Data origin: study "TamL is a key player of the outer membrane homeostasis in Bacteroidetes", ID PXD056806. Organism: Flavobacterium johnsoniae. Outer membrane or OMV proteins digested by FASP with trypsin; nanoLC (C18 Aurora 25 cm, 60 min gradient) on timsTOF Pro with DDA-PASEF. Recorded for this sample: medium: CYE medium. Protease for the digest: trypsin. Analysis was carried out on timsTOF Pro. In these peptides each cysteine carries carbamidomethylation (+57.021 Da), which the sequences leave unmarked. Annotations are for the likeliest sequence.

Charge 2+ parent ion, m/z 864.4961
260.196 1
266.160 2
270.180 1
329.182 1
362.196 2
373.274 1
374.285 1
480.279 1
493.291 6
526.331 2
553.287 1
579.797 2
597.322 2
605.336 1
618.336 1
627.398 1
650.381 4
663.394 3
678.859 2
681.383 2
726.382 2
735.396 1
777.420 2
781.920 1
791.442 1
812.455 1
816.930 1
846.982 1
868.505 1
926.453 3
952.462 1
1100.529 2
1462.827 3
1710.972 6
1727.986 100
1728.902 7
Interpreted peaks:
260.196  y2 +LK
373.274  y3 +I
650.381  y5 +NY
1462.827  y13
266.160  b2 +HK
493.291  b4 +NL
663.394  b6 +GL
791.442  b14++
362.196  b3-H2O
726.382  b13-NH3++
1727.986  parent
Top candidate: HKNLGLNTTVNYILK (fairly confident)
Intensity explained: 73% | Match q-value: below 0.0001 | From protein: Transporter (SAMN05444388_102590, A0A1M5JLB0) | Precursor neutral mass: 1726.978 Da